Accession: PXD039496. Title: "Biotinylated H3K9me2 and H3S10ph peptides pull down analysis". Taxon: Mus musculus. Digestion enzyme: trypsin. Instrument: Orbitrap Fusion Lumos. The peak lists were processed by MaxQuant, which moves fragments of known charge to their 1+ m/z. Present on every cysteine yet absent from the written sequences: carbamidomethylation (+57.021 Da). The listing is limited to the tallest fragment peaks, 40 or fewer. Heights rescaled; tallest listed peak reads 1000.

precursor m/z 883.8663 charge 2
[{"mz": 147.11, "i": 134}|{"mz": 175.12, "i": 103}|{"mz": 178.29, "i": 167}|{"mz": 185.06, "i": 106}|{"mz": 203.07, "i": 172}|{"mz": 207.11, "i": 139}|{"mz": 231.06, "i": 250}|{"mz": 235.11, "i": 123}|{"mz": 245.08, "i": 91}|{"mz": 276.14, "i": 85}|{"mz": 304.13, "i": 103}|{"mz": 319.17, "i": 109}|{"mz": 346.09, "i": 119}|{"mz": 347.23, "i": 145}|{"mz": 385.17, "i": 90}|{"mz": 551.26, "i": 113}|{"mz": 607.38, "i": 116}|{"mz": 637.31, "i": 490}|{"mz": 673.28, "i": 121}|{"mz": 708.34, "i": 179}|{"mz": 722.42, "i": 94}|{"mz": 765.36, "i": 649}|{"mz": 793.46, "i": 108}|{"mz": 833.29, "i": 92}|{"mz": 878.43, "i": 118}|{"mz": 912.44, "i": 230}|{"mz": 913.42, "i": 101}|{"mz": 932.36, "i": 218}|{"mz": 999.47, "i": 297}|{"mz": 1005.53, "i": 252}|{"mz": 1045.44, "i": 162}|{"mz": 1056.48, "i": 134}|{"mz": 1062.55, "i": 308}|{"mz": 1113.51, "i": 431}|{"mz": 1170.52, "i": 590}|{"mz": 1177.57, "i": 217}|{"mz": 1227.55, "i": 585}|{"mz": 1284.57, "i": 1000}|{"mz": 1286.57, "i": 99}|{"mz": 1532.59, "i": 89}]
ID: DDDDEDGPDADFLTVK
Confidence: very strong, 99%
Modified residues: none | Calculated monoisotopic mass: 1765.7166 Da | Mass error: +0.8 ppm | Explained intensity: 22% | Bonds covered: 10 of 15 | Measured neutral mass: 1765.718 Da | Order taken from the database: D4-E5, P8-D9, F12-L13, T14-V15
Peak identities: 147.11 is y1, 203.07 is a2, 231.06 is b2, 346.09 is b3, 347.23 is y3, 607.38 is y5, 722.42 is y6, 793.46 is y7, 1005.53 is y9, 1062.55 is y10, 1177.57 is y11
Probable co-eluting peptide: FSSCGGGGGSFGAGGGFGSR [z=2] - 175.12 is y1, 235.11 is b2, 319.17 is y3, 637.31 is y7, 708.34 is y8, 765.36 is y9, 912.44 is y10, 999.47 is y11, 1056.48 is y12, 1113.51 is y13, 1170.52 is y14, 1227.55 is y15, 1284.57 is y16